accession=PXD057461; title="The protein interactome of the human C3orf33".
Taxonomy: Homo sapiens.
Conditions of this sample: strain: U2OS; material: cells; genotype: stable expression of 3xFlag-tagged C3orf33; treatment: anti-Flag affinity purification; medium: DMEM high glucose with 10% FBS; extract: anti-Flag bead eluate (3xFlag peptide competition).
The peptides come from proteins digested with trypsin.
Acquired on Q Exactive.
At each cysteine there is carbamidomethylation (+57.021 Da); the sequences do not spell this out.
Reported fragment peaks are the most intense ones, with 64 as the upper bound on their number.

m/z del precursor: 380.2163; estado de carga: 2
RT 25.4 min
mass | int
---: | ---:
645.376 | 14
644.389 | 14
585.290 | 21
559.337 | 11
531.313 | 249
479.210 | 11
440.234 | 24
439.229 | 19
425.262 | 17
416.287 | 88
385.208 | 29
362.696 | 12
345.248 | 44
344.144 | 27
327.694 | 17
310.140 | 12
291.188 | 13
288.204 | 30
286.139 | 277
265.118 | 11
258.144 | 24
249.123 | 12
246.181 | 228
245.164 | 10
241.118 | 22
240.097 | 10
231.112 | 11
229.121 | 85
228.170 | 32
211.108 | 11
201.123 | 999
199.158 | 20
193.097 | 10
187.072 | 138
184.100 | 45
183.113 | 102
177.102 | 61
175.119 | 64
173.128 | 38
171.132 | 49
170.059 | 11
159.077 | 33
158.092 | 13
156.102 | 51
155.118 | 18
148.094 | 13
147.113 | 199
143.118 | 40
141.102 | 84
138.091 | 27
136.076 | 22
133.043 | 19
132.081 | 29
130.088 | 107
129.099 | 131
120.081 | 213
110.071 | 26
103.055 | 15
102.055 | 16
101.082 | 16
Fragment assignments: 130.088 = y1-NH3, 147.113 = y1, 159.077 = internal DA-CO, 187.072 = internal DA, 201.123 = a2, 211.108 = b2-H2O, 228.170 = y2-H2O, 229.121 = b2, 246.181 = y2, 286.139 = internal DAV, 344.144 = b3, 345.248 = y3, 385.208 = internal DAVV, 416.287 = y4, 531.313 = y5
Best match: DLDAVVK (very high, 99%)
Elemental formula: C33H58N8O12 | Calculated monoisotopic mass: 758.4174 Da | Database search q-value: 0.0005 | Protein: Transforming acidic coiled-coil-containing protein 3 (TACC3, Q9Y6A5) | Protein's organism: Homo sapiens